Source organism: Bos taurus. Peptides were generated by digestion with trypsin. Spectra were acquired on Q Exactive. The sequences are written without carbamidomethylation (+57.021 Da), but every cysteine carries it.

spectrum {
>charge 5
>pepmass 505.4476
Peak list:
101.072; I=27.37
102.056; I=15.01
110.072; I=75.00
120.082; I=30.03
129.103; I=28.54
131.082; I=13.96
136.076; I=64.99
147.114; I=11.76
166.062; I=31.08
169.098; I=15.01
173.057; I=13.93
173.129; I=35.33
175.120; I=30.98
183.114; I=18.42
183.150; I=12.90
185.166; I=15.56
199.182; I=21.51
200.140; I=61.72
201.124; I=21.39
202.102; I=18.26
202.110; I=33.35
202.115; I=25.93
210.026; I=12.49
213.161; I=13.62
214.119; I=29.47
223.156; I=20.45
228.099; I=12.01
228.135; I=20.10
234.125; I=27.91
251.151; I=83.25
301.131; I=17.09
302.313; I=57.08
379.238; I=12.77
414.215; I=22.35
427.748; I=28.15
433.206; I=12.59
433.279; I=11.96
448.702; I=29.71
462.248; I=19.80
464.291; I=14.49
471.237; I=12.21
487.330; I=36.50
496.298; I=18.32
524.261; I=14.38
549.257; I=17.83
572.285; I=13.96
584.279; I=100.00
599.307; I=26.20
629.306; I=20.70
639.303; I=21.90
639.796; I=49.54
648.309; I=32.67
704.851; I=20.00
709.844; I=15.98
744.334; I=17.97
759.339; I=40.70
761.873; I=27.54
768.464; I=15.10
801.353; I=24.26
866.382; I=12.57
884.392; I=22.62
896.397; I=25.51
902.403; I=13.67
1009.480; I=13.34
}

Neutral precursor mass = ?
Computed: 2522.202 Da. Method: (m/z − 1.00728) × 5.

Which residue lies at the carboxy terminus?
R, arginine.

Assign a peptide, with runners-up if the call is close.
IHYGTGDGTVNLQSALHCHTWR (confident, 99%)

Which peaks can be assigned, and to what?
| m/z | ion |
|---|---|
| 175.120 | y1 +R |
| 462.248 | y3 +TW |
| 599.307 | y4 +H |
| 759.339 | y5 +C |
| 896.397 | y6 +H |
| 448.702 | y6++ |
| 1009.480 | y7 +L |
| 584.279 | y9++ +SA |
| 648.309 | y10++ +Q |
| 704.851 | y11++ +L |
| 761.873 | y12++ +N |
| 251.151 | b2 +IH |
| 414.215 | b3 +Y |
| 471.237 | b4 +G |
| 572.285 | b5 +T |
| 629.306 | b6 +G |
| 744.334 | b7 +D |
| 801.353 | b8 +G |
| 902.403 | b9 +T |
| 639.303 | y10-H2O++ |
| 639.796 | y10-NH3++ |
| 884.392 | b9-H2O |
| 549.257 | b11-H2O++ |
| 223.156 | a2 |
| 173.057 | internal-GD |
| 173.129 | internal-TV-CO |
| 183.114 | internal-TV-H2O |
| 200.140 | internal-NL-CO |
| 201.124 | internal-TV |
| 214.119 | internal-VN |
| 228.135 | internal-NL |
| 301.131 | internal-HY |
| 101.072 | Q immonium |
| 110.072 | H immonium |
| 136.076 | Y immonium |

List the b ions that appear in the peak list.
b2, b3, b4, b5, b6, b7, b8 and b9.

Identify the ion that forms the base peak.
That peak, m/z 584.279, is y9++: the last 9 residues (SALHCHTWR), charge 2+.

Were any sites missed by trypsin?
None.